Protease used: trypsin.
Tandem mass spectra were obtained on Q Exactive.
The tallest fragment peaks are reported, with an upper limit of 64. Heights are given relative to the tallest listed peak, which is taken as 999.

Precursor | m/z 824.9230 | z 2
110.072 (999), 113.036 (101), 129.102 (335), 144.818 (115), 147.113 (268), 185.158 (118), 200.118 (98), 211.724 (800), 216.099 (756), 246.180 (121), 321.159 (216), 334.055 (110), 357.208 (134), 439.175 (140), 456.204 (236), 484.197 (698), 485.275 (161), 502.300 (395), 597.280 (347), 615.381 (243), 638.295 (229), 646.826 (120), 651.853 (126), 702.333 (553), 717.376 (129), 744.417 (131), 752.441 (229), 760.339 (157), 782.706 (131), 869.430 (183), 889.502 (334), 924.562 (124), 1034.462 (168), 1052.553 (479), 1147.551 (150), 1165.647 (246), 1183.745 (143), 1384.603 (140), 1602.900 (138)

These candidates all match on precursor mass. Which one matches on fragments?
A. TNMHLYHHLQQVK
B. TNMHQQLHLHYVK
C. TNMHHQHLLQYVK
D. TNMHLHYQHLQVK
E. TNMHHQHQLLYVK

A fits best. Matched b and y ions: 17 for A, 8 for B, 8 for C, 12 for D and 8 for E.

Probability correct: 99%
Matched peaks:
110.07  imm H
129.10  y1-H2O+
147.11  y1+
216.10  b2+
246.18  y2+
357.21  y3-NH3+
456.20  a4+
484.20  b4+
485.28  y4-NH3+
502.30  y4+
597.28  b5+
615.38  y5+
651.85  y10++
702.33  b11++
717.38  y11++
752.44  y6+
760.34  b6+
889.50  y7+
1034.46  b8+
1052.55  y8+
1147.55  b9+
1165.65  y9+